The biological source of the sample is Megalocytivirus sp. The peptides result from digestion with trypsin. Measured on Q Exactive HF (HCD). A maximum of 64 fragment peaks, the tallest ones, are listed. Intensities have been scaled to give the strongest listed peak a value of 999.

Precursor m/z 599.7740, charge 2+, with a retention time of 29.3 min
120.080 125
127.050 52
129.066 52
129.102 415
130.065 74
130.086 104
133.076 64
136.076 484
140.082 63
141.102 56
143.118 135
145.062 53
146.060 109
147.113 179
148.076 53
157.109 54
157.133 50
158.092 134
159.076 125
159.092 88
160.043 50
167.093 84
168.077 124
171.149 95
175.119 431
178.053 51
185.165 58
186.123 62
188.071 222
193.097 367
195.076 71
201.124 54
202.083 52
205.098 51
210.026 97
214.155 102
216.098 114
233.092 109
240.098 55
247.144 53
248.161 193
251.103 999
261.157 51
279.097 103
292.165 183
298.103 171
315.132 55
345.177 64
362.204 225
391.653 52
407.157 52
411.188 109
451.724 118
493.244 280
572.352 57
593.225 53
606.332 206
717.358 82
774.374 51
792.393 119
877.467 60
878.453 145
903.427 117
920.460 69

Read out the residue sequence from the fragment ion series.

The precursor ion at m/z 599.7740 carries charge 2+, so its neutral mass is 1197.533 Da.

Start at 19.018 (water plus a proton) and follow the y series from the C-terminus:
y1 147.113: +128.095 = K
y2 248.161: +101.048 = T
y3 362.204: +114.043 = N
y4 493.244: +131.040 = M
y5 606.332: +113.088 = L/I
y? 792.393: +186.061 = possibly W, or A + D, or E + G (order not shown)
y? 920.460: +128.067 = Q
Gap between the last y ion and the whole peptide (MH+): 278.08 = possibly D + Y, or M + M(+15.99) (order not shown)

Series: b; read from: N-terminus; start: a proton (1.007):
b2 279.097: +278.090 = possibly D + Y, or F + M, or M + M(+15.99) (order not shown)
b3 407.157: +128.060 = Q
b? 593.225: +186.068 = possibly W, or A + D, or E + G (order not shown)

Sequence with mass gaps: [278.090 Da]Q[186.068 Da]LMNTK. L is written for L/I.

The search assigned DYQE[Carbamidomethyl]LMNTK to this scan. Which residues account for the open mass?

278.090 Da is DY, whose residues add up to 278.090.
186.068 Da is E[Carbamidomethyl], whose residues add up to 186.064.
Peptide mass: 1197.534 Da (calculated).

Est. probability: 0.90
Peak identities: 129.102 = y1-H2O | 130.086 = y1-NH3 | 136.076 = Y immonium | 147.113 = y1 | 216.098 = internal NT | 248.161 = y2 | 251.103 = a2 | 279.097 = b2 | 315.132 = internal QE[Carbamidomethyl] | 345.177 = y3-NH3 | 362.204 = y3 | 407.157 = b3 | 451.724 = y7-H2O^2+ | 493.244 = y4 | 593.225 = b4 | 606.332 = y5 | 792.393 = y6 | 903.427 = y7-NH3 | 920.460 = y7